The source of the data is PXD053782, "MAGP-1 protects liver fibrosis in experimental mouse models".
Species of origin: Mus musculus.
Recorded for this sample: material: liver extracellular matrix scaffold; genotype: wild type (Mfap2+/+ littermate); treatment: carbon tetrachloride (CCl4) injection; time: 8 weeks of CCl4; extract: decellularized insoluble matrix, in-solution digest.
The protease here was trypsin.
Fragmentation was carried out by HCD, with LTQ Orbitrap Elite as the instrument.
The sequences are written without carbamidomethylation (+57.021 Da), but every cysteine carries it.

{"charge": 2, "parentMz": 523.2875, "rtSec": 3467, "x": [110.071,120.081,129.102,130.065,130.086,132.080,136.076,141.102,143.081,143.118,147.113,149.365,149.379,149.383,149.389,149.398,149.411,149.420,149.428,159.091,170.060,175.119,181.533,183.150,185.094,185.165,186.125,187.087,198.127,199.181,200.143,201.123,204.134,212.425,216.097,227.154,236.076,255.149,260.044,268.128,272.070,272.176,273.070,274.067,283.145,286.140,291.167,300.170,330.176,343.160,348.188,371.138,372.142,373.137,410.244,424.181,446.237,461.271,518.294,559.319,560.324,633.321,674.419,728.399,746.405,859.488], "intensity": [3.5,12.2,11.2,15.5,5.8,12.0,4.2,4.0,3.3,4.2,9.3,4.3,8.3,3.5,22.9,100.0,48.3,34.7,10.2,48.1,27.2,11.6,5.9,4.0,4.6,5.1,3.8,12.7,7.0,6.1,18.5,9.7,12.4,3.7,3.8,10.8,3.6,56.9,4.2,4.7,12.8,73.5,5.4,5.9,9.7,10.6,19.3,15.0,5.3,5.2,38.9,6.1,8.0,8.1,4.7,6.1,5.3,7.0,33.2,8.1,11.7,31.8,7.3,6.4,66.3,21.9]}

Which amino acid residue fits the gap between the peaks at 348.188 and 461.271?
The interval measures 113.083 and matches leucine or isoleucine (L/I), residue mass 113.084.

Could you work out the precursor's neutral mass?
1044.560 Da [(m/z − 1.00728) × 2].

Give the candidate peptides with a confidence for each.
{"WLLDGIGSGK": 0.99}

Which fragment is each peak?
[(129.102, "y1-H2O"), (130.086, "y1-NH3"), (147.113, "y1"), (159.091, "immonium W"), (186.125, "y2-H2O"), (204.134, "y2"), (272.176, "a2"), (286.140, "int(LDG)"), (291.167, "y3"), (300.170, "b2"), (330.176, "y4-H2O"), (343.160, "int(DGIG)"), (348.188, "y4"), (461.271, "y5"), (518.294, "y6"), (633.321, "y7"), (728.399, "y8-H2O"), (746.405, "y8"), (859.488, "y9")]

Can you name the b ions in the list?
b2.